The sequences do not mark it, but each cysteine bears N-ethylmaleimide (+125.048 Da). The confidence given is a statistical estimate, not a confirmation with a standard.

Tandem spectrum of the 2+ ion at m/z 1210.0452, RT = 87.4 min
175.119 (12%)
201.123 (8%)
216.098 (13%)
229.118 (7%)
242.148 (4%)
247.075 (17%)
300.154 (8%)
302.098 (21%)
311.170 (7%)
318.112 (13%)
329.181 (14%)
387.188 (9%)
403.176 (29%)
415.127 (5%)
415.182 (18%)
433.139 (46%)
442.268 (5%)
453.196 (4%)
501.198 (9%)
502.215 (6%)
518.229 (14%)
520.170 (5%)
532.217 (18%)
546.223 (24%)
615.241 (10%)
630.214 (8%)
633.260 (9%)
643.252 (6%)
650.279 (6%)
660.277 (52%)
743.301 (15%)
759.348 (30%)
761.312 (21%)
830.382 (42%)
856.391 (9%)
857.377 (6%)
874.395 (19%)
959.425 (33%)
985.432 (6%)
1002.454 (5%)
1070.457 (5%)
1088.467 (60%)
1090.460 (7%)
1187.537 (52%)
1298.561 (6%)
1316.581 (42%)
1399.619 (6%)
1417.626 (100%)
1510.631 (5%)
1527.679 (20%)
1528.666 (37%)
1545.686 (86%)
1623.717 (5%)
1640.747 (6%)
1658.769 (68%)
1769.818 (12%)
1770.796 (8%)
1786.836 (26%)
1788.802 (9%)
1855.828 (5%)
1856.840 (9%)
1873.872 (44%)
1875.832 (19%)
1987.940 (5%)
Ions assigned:
mz,ion
175.12,y1
403.18,y2
532.22,y3
660.28,y4
759.35,y5
830.38,y6
959.43,y7
1088.47,y8
1187.54,y9
1316.58,y10
1417.63,y11
1545.69,y12
1658.77,y13
1786.84,y14
1873.87,y15
247.08,b2
318.11,b3
433.14,b4
546.22,b5
633.26,b6
761.31,b7
874.40,b8
1002.45,b9
643.25,y4-NH3
1070.46,y8-H2O
1298.56,y10-H2O
650.28,y10-NH3++
1399.62,y11-H2O
1527.68,y12-H2O
1528.67,y12-NH3
1640.75,y13-H2O
1856.84,y15-NH3
415.13,b4-H2O
615.24,b6-H2O
743.30,b7-H2O
856.39,b8-H2O
857.38,b8-NH3
985.43,b9-NH3
518.23,a5
201.12,internal-LS
216.10,internal-SQ
229.12,internal-DL
242.15,internal-QL
300.15,internal-ADL
302.10,internal-DAD
311.17,internal-LSQ-H2O
329.18,internal-LSQ
387.19,internal-ADLS
415.18,internal-DADL
442.27,internal-LSQL
Interpretation: MDADLSQLQTEVEEAVQECR
How sure: confident, 99%
Modifications: only the fixed ones | Formula: C98H159N27O40S2 | Intensity explained: 91% | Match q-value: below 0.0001 | Precursor neutral mass: 2418.076 Da

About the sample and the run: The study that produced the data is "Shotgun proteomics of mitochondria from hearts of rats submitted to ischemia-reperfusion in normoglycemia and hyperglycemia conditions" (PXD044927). The sample material stems from Rattus norvegicus. The sample was digested using trypsin. Instrument: Q Exactive HF.